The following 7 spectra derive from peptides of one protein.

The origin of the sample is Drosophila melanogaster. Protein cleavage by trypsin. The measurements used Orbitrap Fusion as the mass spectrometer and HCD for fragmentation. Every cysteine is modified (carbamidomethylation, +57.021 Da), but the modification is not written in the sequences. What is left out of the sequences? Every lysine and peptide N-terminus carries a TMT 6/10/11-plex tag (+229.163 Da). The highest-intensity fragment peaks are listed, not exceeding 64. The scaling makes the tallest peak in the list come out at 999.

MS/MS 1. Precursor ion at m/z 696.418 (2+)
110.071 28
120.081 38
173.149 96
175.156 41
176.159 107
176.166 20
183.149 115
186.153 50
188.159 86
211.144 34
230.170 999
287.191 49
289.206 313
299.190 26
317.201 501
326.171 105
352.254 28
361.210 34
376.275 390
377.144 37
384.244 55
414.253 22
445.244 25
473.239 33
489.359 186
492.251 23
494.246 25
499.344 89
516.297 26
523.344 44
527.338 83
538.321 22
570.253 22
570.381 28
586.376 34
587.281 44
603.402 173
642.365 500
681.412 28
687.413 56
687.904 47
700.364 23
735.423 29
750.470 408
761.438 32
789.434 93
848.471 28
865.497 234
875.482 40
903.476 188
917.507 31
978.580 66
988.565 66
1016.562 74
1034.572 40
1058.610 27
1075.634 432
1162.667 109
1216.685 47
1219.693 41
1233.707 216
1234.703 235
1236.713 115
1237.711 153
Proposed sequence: SPIDFNLK (99%)
Annotated peaks:
ion	m/z
Imm-F	120.081
int. PI-CO	183.149
int. PI	211.144
whole tag	230.170
a1	289.206
b1	317.201
int. PID	326.171
y1	376.275
int. DFN	377.144
b2	414.253
int. PIDF	473.239
y2	489.359
a3	499.344
b3	527.338
y7++	538.321
y3-NH3	586.376
int. PIDFN	587.281
y3	603.402
b4	642.365
prec-H2O++	687.413
prec-NH3++	687.904
int. PIDFNL	700.364
y4	750.470
a5	761.438
b5	789.434
y5-NH3	848.471
y5	865.497
a6	875.482
b6	903.476
y6	978.580
a7	988.565
b7	1016.562
y7-NH3	1058.610
y7	1075.634

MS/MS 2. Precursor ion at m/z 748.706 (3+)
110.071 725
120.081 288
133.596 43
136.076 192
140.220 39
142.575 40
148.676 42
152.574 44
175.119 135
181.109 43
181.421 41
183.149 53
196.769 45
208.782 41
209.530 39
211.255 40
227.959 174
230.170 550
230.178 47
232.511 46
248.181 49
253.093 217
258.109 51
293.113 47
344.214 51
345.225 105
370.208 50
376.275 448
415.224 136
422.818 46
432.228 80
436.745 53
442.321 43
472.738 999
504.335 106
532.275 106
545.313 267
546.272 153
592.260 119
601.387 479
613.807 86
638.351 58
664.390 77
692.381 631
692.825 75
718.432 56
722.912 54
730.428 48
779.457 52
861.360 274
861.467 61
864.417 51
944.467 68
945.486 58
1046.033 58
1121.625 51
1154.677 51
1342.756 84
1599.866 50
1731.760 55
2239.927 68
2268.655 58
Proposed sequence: DSLFHDFYEMEPQK (99%)
Annotated peaks:
ion	m/z
Imm-H	110.071
Imm-F	120.081
Imm-Y	136.076
whole tag	230.170
int. HD	253.093
int. YE	293.113
y1	376.275
b5++	415.224
b2	432.228
b6++	472.738
y2	504.335
b3	545.313
b7++	546.272
y3	601.387
a4	664.390
b4	692.381
y4	730.428
y5	861.467
b6	944.467

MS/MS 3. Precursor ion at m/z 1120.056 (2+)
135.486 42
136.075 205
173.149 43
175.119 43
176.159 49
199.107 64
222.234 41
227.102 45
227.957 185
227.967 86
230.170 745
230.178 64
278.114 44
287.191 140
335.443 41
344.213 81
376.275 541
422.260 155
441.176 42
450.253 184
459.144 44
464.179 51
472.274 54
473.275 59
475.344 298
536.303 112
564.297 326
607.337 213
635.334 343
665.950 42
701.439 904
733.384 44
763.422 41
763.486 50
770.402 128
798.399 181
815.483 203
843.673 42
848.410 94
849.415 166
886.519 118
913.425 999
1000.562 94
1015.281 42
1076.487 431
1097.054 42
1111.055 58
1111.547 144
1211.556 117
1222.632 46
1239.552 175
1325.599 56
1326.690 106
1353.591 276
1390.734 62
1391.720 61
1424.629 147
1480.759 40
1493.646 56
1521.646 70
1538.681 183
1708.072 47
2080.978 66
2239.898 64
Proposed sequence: GYNAYDYYNANPEVK (99%)
Annotated peaks:
ion	m/z
Imm-Y	136.075
int. PE-CO	199.107
int. PE	227.102
whole tag	230.170
int. YN	278.114
b1	287.191
y1	376.275
a2	422.260
int. YYN	441.176
b2	450.253
int. NAYD	464.179
y2	475.344
a3	536.303
b3	564.297
a4	607.337
b4	635.334
y4	701.439
a5	770.402
b5	798.399
y5	815.483
y6	886.519
b6	913.425
y7	1000.562
b7	1076.487
prec-H2O++	1111.055
prec-NH3++	1111.547
a8	1211.556
b8	1239.552
a9	1325.599
y9	1326.690
b9	1353.591
b10	1424.629
b11-NH3	1521.646
b11	1538.681

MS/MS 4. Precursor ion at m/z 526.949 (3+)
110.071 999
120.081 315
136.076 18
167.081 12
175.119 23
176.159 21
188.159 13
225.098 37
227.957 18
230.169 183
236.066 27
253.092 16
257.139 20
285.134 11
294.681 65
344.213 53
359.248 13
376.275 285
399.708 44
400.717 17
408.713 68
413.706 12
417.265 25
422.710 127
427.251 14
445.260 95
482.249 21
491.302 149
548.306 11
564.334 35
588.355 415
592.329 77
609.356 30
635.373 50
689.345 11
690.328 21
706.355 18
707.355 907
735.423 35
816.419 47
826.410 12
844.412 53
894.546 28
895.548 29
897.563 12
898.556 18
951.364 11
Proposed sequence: NTFDHFPDK (99%)
Annotated peaks:
ion	m/z
Imm-H	110.071
Imm-F	120.081
int. DH-CO	225.098
whole tag	230.169
int. DH	253.092
int. HF-CO	257.139
int. HF	285.134
y3++	294.681
b1	344.213
y1-NH3	359.248
y1	376.275
b5-H2O++	413.706
a2	417.265
b5++	422.710
b2-H2O	427.251
b2	445.260
y2	491.302
a3	564.334
y3	588.355
b3	592.329
b4-H2O	689.345
b4-NH3	690.328
b4	707.355
y4	735.423
a5	816.419
b5-H2O	826.410
b5	844.412

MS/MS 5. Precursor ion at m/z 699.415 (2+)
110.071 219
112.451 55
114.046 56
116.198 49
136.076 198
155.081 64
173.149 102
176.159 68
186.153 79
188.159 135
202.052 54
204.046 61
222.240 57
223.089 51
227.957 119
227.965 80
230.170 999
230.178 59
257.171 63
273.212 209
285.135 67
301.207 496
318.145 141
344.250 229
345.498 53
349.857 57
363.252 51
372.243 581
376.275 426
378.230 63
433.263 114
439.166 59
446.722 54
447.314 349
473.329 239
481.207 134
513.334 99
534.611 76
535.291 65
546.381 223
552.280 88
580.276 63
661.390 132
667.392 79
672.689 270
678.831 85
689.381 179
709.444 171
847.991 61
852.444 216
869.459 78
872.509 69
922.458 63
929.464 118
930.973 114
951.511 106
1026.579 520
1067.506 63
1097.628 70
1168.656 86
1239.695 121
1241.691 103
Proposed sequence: AAPGYYVAK (99%)
Annotated peaks:
ion	m/z
Imm-Y	136.076
int. PG	155.081
whole tag	230.170
a1	273.212
b1	301.207
int. PGY	318.145
a2	344.250
b2	372.243
y1	376.275
y2	447.314
int. PGYY	481.207
y3	546.381
int. PGYYV	580.276
a5	661.390
b5	689.381
y4	709.444
b6	852.444
y5	872.509
b7	951.511
y7	1026.579

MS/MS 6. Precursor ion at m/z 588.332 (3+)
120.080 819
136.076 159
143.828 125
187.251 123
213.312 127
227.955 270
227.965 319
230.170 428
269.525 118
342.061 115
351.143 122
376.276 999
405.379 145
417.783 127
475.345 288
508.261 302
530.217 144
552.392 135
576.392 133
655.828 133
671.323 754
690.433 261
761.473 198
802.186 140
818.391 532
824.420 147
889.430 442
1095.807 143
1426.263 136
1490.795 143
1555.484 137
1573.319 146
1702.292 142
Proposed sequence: DYYFALANTVK (99%)
Annotated peaks:
ion	m/z
Imm-F	120.080
Imm-Y	136.076
whole tag	230.170
y1	376.276
y2	475.345
b2	508.261
y3	576.392
b3	671.323
y4	690.433
y5	761.473
b4	818.391
b5	889.430

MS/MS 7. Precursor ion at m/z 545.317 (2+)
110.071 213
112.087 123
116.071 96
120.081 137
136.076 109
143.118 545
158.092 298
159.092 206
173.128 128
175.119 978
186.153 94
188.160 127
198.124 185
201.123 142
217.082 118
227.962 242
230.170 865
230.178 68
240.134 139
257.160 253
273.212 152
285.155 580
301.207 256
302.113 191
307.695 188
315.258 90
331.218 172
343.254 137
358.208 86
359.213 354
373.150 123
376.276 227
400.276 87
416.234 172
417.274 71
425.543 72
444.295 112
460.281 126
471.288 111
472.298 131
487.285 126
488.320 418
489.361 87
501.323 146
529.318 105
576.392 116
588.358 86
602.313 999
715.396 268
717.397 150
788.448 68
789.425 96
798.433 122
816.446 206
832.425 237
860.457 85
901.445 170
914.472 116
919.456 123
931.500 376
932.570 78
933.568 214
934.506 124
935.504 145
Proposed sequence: AWDITVR (99%)
Annotated peaks:
ion	m/z
Imm-R-NH3	112.087
y1-NH3	158.092
Imm-W	159.092
y1	175.119
whole tag	230.170
y2-NH3	257.160
a1	273.212
b1	301.207
y3-NH3	358.208
y4-NH3	471.288
b2	487.285
y4	488.320
b3	602.313
b4	715.396
a5	788.448
y6	789.425
b5-H2O	798.433
b5	816.446

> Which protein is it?
Glycogen phosphorylase (Glyp, Q9XTL9).

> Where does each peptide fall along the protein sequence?
DYYFALANTVK (51-61), SPIDFNLK (249-256), NTFDHFPDK (325-333), AWDITVR (365-371), DSLFHDFYEMEPQK (466-479), AAPGYYVAK (610-618), GYNAYDYYNANPEVK (726-740).

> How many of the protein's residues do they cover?
The protein has 844 residues and they cover 73 of them (9%).